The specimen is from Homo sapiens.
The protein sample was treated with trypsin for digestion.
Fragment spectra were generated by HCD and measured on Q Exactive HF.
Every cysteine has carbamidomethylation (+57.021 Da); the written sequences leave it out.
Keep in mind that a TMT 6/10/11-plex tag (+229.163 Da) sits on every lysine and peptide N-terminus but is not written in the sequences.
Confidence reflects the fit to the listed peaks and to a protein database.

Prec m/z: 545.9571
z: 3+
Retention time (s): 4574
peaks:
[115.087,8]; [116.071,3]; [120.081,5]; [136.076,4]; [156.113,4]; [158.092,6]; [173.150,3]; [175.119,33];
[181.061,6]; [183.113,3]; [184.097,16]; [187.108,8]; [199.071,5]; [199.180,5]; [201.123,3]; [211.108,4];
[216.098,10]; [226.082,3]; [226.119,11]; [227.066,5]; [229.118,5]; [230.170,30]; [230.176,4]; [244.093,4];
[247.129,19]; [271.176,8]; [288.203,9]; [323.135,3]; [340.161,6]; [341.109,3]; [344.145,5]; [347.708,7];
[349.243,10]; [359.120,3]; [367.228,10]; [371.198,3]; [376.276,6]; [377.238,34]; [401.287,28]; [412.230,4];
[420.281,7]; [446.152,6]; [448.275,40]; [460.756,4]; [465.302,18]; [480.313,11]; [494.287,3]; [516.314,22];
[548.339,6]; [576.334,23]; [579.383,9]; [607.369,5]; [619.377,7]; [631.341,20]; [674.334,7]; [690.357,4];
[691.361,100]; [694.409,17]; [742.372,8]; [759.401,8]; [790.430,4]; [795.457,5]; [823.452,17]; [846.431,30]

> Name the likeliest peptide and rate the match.
  FAQDVSQDDLIR 0.99

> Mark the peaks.
imm. F 120.081
y1-NH3 158.092
y1 175.119
int(VS) 187.108
int(DL-CO) 201.123
int(SQ) 216.098
int(DL) 229.118
whole tag 230.170
int(QD) 244.093
y2-NH3 271.176
y2 288.203
int(DDL) 344.145
a1 349.243
int(QDD) 359.120
y6-H2O²⁺ 371.198
b1 377.238
y3 401.287
a2 420.281
int(SQDD) 446.152
b2 448.275
y4 516.314
a3 548.339
b3 576.334
y5 631.341
b4-NH3 674.334
b4 691.361
y6-NH3 742.372
y6 759.401
b5 790.430
y7 846.431